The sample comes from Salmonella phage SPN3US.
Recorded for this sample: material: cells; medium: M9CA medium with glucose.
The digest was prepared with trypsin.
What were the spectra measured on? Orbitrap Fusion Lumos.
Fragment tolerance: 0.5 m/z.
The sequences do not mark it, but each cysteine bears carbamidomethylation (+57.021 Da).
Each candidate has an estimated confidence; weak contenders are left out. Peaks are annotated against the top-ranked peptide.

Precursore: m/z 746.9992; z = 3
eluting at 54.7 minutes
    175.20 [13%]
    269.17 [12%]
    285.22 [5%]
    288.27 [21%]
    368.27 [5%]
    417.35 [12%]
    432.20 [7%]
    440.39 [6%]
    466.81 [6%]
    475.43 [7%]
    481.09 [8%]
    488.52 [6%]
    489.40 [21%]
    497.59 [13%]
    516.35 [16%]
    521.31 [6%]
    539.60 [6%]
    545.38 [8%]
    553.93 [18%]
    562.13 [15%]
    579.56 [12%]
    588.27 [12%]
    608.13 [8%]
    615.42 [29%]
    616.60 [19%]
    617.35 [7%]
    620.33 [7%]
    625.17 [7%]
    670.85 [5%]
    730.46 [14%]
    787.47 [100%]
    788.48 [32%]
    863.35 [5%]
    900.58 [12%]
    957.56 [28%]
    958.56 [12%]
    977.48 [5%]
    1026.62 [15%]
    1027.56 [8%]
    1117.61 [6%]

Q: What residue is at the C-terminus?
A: Arginine [R].

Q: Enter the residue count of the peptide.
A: It contains 19 residues.

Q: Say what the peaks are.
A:
* 175.20 = y1
* 285.22 = b2
* 288.27 = y2
* 417.35 = y3
* 440.39 = b7^2+
* 497.59 = b8^2+
* 516.35 = y4
* 521.31 = b4
* 562.13 = b9^2+
* 615.42 = y5
* 730.46 = y6
* 787.47 = y7
* 788.48 = y7 isotope
* 900.58 = y8
* 957.56 = y9
* 958.56 = y9 isotope
* 1117.61 = y10

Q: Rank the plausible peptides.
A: M[Oxidation]HVHDENNECGIGDVVEIR
Confidence: 99%